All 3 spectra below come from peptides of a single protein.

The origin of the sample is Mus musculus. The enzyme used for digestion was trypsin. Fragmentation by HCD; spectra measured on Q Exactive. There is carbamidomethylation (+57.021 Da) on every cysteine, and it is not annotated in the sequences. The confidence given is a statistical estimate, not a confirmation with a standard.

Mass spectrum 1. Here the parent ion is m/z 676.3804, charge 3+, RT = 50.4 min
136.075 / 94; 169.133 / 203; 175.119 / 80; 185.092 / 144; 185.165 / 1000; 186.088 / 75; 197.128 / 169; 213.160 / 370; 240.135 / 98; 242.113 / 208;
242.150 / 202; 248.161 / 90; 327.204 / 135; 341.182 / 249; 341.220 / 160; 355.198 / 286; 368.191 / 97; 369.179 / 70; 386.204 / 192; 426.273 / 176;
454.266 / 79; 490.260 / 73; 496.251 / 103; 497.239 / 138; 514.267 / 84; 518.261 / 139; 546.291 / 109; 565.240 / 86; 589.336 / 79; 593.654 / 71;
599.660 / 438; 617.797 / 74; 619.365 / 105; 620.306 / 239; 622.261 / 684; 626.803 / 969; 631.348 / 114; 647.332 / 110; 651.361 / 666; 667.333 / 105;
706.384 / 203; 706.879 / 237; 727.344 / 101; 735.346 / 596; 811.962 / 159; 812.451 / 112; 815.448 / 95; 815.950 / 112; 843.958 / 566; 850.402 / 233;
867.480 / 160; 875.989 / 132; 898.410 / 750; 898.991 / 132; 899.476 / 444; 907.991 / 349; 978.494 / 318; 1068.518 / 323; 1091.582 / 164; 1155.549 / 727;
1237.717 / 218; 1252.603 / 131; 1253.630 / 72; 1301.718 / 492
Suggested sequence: VIQGSLQPIIKTEGPAM[Oxidation]TK (firm)
Labelled peaks:
ion	m/z
a2+	185.165
y12++	651.361
y16++	843.958
y12+	1301.718
y17-NH3++	899.476
b2+	213.160
y17++	907.991
y9+	978.494
y6+	620.306
y13-NH3++	706.879
y8+	850.402
y12-CH4SO+	1237.717
y13-H2O++	706.384
int(IQGS)	386.204
y10+	1091.582
b3+	341.220
y16-CH4SO++	811.962
y17-H2O++	898.991
y17-CH4SO++	875.989
y15++ iso1	815.950
y10++	546.291
y12-CH4SO++	619.365
y15++	815.448
y2+	248.161
Probably mixed in: VPSGLYLGTCER/2 at m/z 676.34, with y1+ 175.119, b2+ 197.128, b4+ 341.182, b5+ 454.266, y4+ 565.240, y5+ 622.261, y6+ 735.346, y7+ 898.410, y9+ 1068.518, y10+ 1155.549, y11+ 1252.603

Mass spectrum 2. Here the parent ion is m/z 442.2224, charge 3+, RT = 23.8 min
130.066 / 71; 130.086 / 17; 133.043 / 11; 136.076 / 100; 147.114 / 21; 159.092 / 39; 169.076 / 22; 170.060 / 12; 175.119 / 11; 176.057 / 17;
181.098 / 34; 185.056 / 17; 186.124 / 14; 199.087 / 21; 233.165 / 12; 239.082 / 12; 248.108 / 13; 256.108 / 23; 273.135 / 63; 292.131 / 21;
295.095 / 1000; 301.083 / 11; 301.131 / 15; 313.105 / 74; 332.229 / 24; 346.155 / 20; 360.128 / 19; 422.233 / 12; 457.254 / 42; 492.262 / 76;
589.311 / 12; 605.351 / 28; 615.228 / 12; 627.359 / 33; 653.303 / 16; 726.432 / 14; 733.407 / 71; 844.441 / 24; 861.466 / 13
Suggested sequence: NWYQGAICGKK (firm)
Labelled peaks:
ion	m/z
immonium Y	136.076
y4+	492.262
y7+	733.407
a2+	273.135
immonium W	159.092
y5+	605.351
y8-NH3+	844.441
y3+	332.229
y1+	147.114
int(CGK)	346.155
y1-NH3+	130.086
b2+	301.131
y8+	861.466
immonium C(cam)	133.043

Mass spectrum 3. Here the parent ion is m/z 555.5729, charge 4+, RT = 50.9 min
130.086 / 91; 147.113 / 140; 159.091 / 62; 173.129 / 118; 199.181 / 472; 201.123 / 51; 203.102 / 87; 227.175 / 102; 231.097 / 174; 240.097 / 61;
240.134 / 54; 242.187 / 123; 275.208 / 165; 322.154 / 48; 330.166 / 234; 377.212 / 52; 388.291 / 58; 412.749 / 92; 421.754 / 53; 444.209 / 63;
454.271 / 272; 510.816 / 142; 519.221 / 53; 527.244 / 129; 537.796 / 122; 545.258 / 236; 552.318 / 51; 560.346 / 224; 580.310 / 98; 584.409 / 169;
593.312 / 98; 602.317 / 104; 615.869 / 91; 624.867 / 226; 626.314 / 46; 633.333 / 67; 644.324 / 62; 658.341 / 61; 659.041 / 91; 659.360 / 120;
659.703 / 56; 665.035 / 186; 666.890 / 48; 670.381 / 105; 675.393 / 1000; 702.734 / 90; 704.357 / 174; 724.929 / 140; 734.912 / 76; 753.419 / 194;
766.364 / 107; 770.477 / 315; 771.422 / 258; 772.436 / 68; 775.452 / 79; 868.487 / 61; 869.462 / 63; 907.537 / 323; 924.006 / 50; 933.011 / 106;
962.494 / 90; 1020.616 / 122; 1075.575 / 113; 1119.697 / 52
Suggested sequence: LIKEGETVTEVIHGEPVIKK (firm)
Labelled peaks:
ion	m/z
y12++	675.393
a2+	199.181
y8+	907.537
y7+	770.477
y8++	454.271
b7+	771.422
int(ETV)	330.166
y11++	624.867
y10++	560.346
b7-H2O+	753.419
y18+++	665.035
int(ET)	231.097
y5+	584.409
y2+	275.208
y9++	510.816
y1+	147.113
y13++	724.929
int(IK)	242.187
y9+	1020.616
int(TV-CO)	173.129
y17++	933.011
b6+	670.381
b2+	227.175
y1-NH3+	130.086
y11-H2O++	615.869
y19+++	702.734
int(ET-CO)	203.102
y14++	775.452
int(KEGE)	444.209
y16++	868.487
y3+	388.291
y10+	1119.697
b7-H2O++	377.212
int(TV)	201.123
y17-H2O++	924.006
y12-NH3++	666.890

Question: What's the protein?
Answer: Periostin (Postn, Q62009).

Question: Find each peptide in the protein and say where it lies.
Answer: NWYQGAICGKK (64-74), VIQGSLQPIIKTEGPAMTK (686-704), LIKEGETVTEVIHGEPVIKK (715-734).

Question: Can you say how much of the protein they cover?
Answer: 50 of its 838 residues (6%).